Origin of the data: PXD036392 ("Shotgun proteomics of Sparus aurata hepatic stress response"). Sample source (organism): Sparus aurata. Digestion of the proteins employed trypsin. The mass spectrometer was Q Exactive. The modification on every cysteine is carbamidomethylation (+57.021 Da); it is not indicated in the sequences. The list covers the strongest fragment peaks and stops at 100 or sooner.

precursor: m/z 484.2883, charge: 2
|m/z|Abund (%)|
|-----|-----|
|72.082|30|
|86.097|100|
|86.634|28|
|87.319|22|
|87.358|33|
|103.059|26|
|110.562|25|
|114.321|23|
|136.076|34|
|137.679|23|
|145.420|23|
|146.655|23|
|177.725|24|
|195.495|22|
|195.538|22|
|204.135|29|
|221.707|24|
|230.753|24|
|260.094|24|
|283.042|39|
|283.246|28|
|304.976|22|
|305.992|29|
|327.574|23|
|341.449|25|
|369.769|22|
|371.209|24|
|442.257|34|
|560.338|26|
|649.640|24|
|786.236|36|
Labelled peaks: 86.097 immonium L/I, 204.135 y2
Rank 1: THKLGNLGK
P(correct): 0.60